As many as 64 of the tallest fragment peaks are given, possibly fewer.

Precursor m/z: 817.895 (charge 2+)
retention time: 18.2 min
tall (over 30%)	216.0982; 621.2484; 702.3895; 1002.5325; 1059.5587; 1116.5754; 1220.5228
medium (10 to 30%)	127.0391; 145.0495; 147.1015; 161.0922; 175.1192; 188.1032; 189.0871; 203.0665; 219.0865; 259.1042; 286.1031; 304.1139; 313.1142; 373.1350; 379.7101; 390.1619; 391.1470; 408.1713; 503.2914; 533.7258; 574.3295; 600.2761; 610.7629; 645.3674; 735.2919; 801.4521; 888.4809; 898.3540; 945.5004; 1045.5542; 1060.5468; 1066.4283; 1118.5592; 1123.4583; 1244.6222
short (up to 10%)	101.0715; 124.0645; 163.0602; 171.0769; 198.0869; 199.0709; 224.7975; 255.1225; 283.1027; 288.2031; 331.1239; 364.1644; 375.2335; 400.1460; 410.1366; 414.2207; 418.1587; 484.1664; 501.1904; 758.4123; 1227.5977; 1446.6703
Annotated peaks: 101.07 imm(Q), 161.09 a2, 171.08 b2-H2O, 175.12 y1, 188.10 int. SQ-CO, 189.09 b2, 198.09 int. SQ-H2O, 203.07 int. SD, 216.10 int. SQ, 259.10 int. GGGS, 286.10 b3-H2O, 288.20 y2, 304.11 b3, 313.11 int. DSQ-H2O, 331.12 int. DSQ, 373.14 b4-H2O, 375.23 y3, 391.15 b4, 418.16 int. SDSQ, 501.19 b5-H2O, 503.29 y5, 574.33 y6, 645.37 y7, 702.39 y8, 801.45 y9, 888.48 y10, 945.50 y11, 1002.53 y12, 1059.56 y13, 1116.58 y14, 1227.60 y15-NH3, 1244.62 y15, 1446.67 y17
Best match: TSDSQGGGGSVGAAGASLR (very high)
Modified residues: none; Molecular formula: C63H107N23O28; Monoisotopic mass: 1633.7656 Da; Bond coverage: 16 of 18; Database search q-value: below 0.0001; Taxon: Chlamydomonas reinhardtii

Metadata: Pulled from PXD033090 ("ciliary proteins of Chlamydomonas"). Organism of origin: Chlamydomonas reinhardtii. Sample conditions: strain: 21gr (CC-1690, mt+); genotype: wild type; material: cilia. Digest: trypsin. For these measurements the instrument was Q Exactive HF and fragmentation was done by HCD.